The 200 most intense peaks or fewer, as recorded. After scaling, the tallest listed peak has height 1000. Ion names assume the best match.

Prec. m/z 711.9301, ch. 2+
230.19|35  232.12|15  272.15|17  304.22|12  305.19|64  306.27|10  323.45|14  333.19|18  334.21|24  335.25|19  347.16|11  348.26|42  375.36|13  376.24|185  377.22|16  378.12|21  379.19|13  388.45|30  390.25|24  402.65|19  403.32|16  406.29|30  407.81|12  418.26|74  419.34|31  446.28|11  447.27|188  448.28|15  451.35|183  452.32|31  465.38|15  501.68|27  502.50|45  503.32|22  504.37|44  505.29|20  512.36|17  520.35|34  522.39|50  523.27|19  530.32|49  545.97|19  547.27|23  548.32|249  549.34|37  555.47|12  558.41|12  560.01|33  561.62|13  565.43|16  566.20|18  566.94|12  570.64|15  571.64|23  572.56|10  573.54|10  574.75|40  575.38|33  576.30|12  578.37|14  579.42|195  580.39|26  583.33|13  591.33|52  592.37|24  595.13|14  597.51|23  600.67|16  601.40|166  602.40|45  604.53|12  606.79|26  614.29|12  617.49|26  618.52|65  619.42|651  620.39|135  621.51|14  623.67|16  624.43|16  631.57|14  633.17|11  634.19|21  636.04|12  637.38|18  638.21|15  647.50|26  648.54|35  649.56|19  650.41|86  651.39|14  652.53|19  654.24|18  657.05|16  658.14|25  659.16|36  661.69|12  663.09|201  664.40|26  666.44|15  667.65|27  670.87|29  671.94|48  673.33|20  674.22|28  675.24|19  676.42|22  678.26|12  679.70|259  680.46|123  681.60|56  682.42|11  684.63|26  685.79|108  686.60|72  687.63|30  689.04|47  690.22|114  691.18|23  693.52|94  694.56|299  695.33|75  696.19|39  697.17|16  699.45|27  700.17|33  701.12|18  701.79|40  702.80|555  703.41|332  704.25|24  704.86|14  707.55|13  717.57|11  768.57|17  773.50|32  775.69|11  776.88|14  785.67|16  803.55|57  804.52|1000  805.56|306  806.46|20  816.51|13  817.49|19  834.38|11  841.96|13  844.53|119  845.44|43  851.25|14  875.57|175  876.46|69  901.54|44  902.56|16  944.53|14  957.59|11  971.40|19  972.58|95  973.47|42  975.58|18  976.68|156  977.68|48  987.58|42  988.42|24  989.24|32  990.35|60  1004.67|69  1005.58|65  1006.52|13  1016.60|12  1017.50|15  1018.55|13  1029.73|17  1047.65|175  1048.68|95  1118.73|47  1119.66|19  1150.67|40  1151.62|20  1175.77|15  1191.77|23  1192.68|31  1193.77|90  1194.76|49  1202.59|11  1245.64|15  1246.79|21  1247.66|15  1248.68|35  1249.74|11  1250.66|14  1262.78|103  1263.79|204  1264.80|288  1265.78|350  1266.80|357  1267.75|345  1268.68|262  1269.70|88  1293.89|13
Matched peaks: 451.35 y1 +K[TMTpro], 522.39 y2 +A, 579.42 y3 +G, 650.41 y4 +A, 804.52 y6 +PG, 875.57 y7 +A, 976.68 y8 +T, 1047.65 y9 +A, 376.24 b1 +[TMTpro]-A, 447.27 b2 +A, 548.32 b3 +T, 619.42 b4 +A, 773.50 b6 +PG, 844.53 b7 +A, 901.54 b8 +G, 972.58 b9 +A, 504.37 y2-H2O, 530.32 b3-H2O, 601.40 b4-H2O, 348.26 a1, 520.35 a3, 591.33 a4, 702.80 p-H2O(2+), 377.22 b1 isotope, 448.28 b2 isotope, 452.32 y1 isotope, 523.27 y2 isotope, 549.34 b3 isotope, 580.39 y3 isotope, 620.39 b4 isotope, 651.39 y4 isotope, 805.56 y6 isotope, 845.44 b7 isotope, 876.46 y7 isotope, 902.56 b8 isotope, 973.47 b9 isotope, 977.68 y8 isotope, 1048.68 y9 isotope
Top hit: [TMTpro]-AATAPGAGAK[TMTpro]
Probability correct: 0.99
Theoretical neutral mass: 1421.8488 Da
Precursor error: -2.2 ppm
Matched intensity: 44%
Backbone bonds with an ion: 8 of 9
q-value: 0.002
Source protein: Transforming acidic coiled-coil-containing protein 2 (TACC2, O95359)
Species: Homo sapiens
Neutral mass: 1421.846 Da

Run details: Organism(s): Homo sapiens. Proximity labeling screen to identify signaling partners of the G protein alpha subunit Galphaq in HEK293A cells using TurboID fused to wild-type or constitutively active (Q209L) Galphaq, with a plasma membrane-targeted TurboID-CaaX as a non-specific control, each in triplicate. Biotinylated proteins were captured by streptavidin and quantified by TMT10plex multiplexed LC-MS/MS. Experimental condition: strain: HEK293A; material: cells; extract: streptavidin pulldown of biotinylated proteins; multiplexed conditions: Galphaq(Q209L)-TurboID, Galphaq(wild type)-TurboID, TurboID-CaaX control. Digestion enzyme: trypsin. Spectra from Orbitrap Fusion, fragmentation method CID. Expect fragment mass errors of up to 0.5 m/z.